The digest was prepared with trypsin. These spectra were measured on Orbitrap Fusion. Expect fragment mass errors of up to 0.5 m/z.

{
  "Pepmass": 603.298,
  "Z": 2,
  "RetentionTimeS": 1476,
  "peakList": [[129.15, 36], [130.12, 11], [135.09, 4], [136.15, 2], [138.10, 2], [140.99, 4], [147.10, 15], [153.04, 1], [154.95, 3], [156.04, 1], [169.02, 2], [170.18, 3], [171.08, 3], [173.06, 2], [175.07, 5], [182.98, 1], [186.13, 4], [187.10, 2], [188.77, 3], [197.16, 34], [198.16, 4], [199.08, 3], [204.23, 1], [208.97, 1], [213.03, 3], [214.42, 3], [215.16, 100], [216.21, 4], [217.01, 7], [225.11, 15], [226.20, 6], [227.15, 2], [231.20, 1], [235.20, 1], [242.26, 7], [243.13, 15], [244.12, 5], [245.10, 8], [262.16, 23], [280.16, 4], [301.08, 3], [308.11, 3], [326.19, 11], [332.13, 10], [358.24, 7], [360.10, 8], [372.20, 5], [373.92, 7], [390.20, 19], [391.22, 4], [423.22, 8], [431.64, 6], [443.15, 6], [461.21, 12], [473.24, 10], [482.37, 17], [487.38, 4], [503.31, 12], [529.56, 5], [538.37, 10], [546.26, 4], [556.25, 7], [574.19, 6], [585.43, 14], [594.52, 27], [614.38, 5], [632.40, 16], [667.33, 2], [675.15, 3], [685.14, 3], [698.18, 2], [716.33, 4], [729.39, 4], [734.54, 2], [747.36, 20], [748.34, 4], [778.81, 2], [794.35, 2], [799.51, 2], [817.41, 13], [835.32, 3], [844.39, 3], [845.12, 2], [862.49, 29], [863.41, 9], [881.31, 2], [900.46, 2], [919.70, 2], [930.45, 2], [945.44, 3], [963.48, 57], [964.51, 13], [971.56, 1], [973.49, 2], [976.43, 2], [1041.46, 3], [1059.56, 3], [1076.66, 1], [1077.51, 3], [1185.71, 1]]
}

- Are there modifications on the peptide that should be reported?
  No reportable modification.

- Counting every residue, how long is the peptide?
  Residues: 10.

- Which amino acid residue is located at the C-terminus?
  The residue is lysine (K).

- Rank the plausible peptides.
  1. ELTDDELKDK, 99%

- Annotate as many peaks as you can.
  129.15 y1-H2O, 147.10 y1, 215.16 a2, 225.11 b2-H2O, 243.13 b2, 245.10 y2-NH3, 262.16 y2, 326.19 b3-H2O, 372.20 y3-H2O, 390.20 y3, 391.22 y3 13C, 482.37 y8^2, 503.31 y4, 546.26 a5, 556.25 b5-H2O, 574.19 b5, 594.52 p-H2O^2, 614.38 y5-H2O, 632.40 y5, 729.39 y6-H2O, 747.36 y6, 748.34 y6 13C, 844.39 y7-H2O, 862.49 y7, 863.41 y7 13C, 945.44 y8-H2O, 963.48 y8, 964.51 y8 13C, 1041.46 b9-H2O

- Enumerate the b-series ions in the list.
  b2 and b5.